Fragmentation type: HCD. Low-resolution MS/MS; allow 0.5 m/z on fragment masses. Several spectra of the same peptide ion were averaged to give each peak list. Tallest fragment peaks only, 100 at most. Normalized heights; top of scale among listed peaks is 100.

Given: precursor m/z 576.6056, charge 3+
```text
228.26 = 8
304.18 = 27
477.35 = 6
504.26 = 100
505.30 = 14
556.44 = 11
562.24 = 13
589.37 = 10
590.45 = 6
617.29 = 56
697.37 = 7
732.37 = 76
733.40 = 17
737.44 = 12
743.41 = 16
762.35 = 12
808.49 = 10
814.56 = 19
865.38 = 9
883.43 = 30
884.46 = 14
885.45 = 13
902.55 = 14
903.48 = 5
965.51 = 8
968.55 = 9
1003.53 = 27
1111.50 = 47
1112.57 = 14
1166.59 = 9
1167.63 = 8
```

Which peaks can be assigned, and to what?
304.18 -> y2; 504.26 -> y4; 505.30 -> y4 iso1; 556.44 -> b10²⁺; 562.24 -> b5; 617.29 -> y5; 697.37 -> a6; 732.37 -> y6; 733.40 -> y6 iso1; 762.35 -> y13²⁺; 865.38 -> b8-H2O; 883.43 -> b8; 884.46 -> b8 iso1; 902.55 -> y8; 903.48 -> y8 iso1; 1003.53 -> y9; 1111.50 -> b10; 1112.57 -> b10 iso1; 1166.59 -> y10; 1167.63 -> y10 iso1

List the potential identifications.
FGYGHYTGIDLAEER 99%

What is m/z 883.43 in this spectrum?
The ion b8 accounts for m/z 883.43: the first 8 residues (FGYGHYTG), charge 1+.